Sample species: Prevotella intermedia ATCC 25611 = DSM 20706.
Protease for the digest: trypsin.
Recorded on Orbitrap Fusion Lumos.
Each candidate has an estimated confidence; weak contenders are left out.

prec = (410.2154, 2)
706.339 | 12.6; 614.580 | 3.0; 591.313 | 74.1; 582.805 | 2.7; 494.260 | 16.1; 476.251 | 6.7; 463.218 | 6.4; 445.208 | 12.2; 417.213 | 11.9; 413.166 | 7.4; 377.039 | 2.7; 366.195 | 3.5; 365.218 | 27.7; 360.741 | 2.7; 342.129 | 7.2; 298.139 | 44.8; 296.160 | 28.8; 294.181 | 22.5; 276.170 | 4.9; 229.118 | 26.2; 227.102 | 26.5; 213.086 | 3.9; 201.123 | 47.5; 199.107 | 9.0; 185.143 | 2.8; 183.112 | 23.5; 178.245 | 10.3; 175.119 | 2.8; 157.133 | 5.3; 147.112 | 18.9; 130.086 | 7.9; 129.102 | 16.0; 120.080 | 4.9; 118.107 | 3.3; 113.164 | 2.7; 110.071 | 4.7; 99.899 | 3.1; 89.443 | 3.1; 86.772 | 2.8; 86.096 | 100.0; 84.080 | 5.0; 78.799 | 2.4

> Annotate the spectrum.
  147.112 y1 +K
  294.181 y2 +F
  365.218 y3 +A
  494.260 y4 +E
  591.313 y5 +P
  296.160 y5++
  706.339 y6 +D
  229.118 b2 +ID
  129.102 y1-H2O
  130.086 y1-NH3
  276.170 y2-H2O
  476.251 y4-H2O
  201.123 a2
  199.107 int(PE-CO)
  213.086 int(DP)
  227.102 int(PE)
  298.139 int(PEA)
  342.129 int(DPE)
  413.166 int(DPEA)
  445.208 int(PEAF)
  84.080 imm. K-NH3
  86.096 imm. L/I
  120.080 imm. F

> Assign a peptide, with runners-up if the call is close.
IDPEAFK
Probability correct: 99%

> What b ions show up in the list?
b2.

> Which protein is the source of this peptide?
Cell surface protein (CUC04_06505, A0A2G9II70), residues 601 to 607 (not unique: other genes encoding it, 3).

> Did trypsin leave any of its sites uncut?
It has none.